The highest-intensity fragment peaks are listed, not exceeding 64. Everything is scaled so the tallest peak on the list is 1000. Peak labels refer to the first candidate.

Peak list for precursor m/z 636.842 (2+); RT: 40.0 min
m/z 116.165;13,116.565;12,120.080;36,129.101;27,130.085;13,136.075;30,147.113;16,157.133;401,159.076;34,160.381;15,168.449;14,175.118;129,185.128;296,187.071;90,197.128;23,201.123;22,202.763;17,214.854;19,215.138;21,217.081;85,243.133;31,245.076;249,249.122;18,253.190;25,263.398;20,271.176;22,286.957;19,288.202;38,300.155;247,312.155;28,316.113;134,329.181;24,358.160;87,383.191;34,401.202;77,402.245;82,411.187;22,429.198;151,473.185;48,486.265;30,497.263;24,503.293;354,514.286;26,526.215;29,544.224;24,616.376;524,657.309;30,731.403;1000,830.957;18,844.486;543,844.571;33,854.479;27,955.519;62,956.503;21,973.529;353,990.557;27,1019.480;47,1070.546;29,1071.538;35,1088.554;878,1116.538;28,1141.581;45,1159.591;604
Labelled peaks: 175.118 = y1 | 288.202 = y2 | 402.245 = y3 | 503.293 = y4 | 616.376 = y5 | 731.403 = y6 | 844.486 = y7 | 973.529 = y8 | 1088.554 = y9 | 1159.591 = y10 | 185.128 = b2 | 300.155 = b3 | 429.198 = b4 | 657.309 = b6 | 271.176 = y2-NH3 | 486.265 = y4-NH3 | 955.519 = y8-H2O | 956.503 = y8-NH3 | 1070.546 = y9-H2O | 1071.538 = y9-NH3 | 1141.581 = y10-H2O | 411.187 = b4-H2O | 157.133 = a2 | 401.202 = a4 | 159.076 = int AD-CO | 187.071 = int AD | 197.128 = int IT-H2O | 215.138 = int IT | 217.081 = int DE-CO | 243.133 = int EL | 245.076 = int DE | 316.113 = int ADE | 329.181 = int ITN | 358.160 = int DEL | 473.185 = int DELD
First choice: IADELDITNIR, probability 0.99
Modified residues: none
Matched intensity: 91%
Observed mass: 1271.669 Da
Residues the ladder does not order: none

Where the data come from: Source organism: Flavobacterium johnsoniae UW101. Recorded for this sample: strain: UW101; extract: SDS-PAGE gel bands, trypsin digest. Proteins were proteolysed with trypsin. Spectra were acquired on Orbitrap Fusion Lumos.